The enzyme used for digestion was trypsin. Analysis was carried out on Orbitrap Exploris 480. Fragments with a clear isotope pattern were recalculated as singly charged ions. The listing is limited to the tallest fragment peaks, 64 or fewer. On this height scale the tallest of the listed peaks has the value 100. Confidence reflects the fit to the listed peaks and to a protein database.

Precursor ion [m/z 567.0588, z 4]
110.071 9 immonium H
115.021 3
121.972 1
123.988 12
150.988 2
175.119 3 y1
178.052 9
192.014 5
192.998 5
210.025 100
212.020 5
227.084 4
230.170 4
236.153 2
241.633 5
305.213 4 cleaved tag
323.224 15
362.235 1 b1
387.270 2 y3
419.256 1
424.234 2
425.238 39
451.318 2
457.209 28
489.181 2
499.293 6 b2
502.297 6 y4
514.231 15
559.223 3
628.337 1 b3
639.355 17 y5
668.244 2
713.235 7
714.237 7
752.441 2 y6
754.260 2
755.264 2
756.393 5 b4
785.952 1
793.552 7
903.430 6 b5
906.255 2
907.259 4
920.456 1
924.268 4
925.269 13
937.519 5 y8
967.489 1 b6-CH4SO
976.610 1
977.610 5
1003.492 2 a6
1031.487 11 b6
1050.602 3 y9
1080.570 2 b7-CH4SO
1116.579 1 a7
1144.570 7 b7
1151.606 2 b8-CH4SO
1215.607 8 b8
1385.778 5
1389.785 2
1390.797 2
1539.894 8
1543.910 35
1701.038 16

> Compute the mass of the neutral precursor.
2264.206 Da, calculated as (m/z − 1.00728) × 4.

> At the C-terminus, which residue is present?
Arginine, i.e. R.

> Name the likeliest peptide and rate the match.
[+304.2071]-GHEQM[+15.9949]QIAINAIHDLVR (near certain)

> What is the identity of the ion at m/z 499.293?
It is b2 at m/z 499.293: the first 2 residues (GH), charge 1+.